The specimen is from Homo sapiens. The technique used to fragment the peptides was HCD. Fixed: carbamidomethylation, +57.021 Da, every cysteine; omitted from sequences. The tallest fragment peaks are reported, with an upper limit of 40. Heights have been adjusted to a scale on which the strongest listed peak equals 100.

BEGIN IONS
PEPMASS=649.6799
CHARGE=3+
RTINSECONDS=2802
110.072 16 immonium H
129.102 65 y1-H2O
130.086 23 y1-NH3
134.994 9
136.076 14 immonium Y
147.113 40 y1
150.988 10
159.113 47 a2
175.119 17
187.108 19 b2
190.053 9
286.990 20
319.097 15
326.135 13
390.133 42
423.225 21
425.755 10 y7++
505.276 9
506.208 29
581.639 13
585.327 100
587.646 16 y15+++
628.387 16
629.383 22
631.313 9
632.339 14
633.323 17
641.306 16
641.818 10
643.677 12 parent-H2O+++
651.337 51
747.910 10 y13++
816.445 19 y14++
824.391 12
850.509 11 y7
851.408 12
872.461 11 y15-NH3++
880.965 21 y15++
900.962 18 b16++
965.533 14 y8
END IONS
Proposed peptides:
- SVEHDKASKDAKYELVK, 90%
Modified residues: none
Molecular formula: C85H139N23O29
Calculated monoisotopic mass: 1946.0109 Da
Precursor mass error: +3.6 ppm
Matched intensity: 43%
Bonds covered: 6 of 16
Measured neutral mass: 1946.018 Da